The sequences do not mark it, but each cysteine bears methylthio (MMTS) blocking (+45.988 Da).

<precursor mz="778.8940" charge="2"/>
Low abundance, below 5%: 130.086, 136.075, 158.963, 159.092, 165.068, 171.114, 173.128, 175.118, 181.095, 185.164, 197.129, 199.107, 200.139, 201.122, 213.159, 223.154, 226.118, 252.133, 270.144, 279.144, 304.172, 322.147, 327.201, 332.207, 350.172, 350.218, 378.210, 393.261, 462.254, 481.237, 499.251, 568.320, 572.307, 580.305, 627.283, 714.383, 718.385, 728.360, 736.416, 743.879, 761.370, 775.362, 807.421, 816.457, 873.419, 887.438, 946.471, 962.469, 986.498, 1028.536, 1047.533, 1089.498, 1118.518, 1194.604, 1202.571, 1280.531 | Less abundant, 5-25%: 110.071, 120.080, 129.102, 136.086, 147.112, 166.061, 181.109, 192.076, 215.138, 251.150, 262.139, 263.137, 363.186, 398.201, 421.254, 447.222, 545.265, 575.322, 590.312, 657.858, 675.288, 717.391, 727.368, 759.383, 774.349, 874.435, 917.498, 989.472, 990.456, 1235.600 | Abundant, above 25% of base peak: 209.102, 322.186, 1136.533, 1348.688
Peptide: AHLVFDFHQVTDK, 99%
Calculated mass: 1555.7783 Da | Precursor error: -3.1 ppm | Explained intensity: 62% | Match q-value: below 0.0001 | Source protein: Adenylosuccinate synthetase (ADE12, P80210) | Location: 103-115 | Precursor neutral mass: 1555.773 Da | Residues the ladder does not order: A1-H2
Assigned peaks:
  110.071 imm(H)
  120.080 imm(F)
  129.102 y1-H2O+
  130.086 y1-NH3+
  147.112 y1+
  173.128 int(VT-CO)
  181.109 a2+
  185.164 int(LV-CO)
  201.122 int(VT)
  209.102 b2+
  213.159 int(LV)
  223.154 int(HL-CO)
  251.150 int(HL)
  262.139 y2+
  304.172 b3-H2O+
  322.186 b3+
  350.218 int(HLV)
  363.186 y3+
  393.261 a4+
  421.254 b4+
  462.254 y4+
  568.320 b5+
  572.307 y5-H2O+
  590.312 y5+
  727.368 y6+
  874.435 y7+
  989.472 y8+
  1118.518 y9-H2O+
  1136.533 y9+
  1194.604 b10+
  1235.600 y10+
  1348.688 y11+

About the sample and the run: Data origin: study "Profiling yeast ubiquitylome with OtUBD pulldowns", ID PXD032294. Organism(s): Saccharomyces cerevisiae. Conditions of this sample: material: whole cell lysate, affinity pulldown eluate; medium: YPD; time: mid-exponential phase. The proteins underwent trypsin digestion. The mass spectrometer used for acquisition was Q Exactive.